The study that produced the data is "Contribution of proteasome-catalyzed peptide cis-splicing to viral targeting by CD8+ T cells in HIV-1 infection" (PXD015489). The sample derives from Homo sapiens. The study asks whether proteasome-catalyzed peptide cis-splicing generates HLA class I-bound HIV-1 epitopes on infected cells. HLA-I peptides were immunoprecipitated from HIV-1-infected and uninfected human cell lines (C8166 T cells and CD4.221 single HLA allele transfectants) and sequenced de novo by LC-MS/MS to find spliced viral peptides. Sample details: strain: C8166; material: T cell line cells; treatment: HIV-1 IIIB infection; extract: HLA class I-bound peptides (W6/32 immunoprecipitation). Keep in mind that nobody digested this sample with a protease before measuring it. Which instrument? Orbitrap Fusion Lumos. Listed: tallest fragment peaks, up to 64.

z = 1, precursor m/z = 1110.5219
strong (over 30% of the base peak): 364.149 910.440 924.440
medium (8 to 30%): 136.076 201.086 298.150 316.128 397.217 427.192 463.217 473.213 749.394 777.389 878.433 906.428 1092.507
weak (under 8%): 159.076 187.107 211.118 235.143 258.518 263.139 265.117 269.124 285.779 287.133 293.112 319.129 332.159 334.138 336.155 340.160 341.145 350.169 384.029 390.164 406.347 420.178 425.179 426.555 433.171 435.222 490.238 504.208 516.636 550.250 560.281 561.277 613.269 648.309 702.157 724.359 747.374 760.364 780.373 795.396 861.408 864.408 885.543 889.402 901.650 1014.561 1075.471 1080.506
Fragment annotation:
* 136.076 = Imm-Y
* 159.076 = int. SA
* 187.107 = int. VS
* 201.086 = b2
* 235.143 = int. YV-CO
* 263.139 = int. YV
* 265.117 = int. EY-CO
* 293.112 = int. EY
* 316.128 = y2-H2O
* 332.159 = int. YVS-H2O
* 334.138 = y2
* 336.155 = a3
* 350.169 = int. YVS
* 364.149 = b3
* 435.222 = a4
* 463.217 = b4
* 490.238 = y3
* 550.250 = b5
* 561.277 = y4
* 648.309 = y5
* 747.374 = y6
* 749.394 = a7
* 760.364 = b7-NH3
* 777.389 = b7
* 878.433 = a8
* 889.402 = b8-NH3
* 906.428 = b8
* 910.440 = y7
* 1092.507 = prec-H2O
Rank 1: AEYVSAREW (secure, 99%)
Error: +0.4 ppm; Explained intensity: 55%; Cleavages seen: 7 of 8; Order not fixed by the main ion series: A1-E2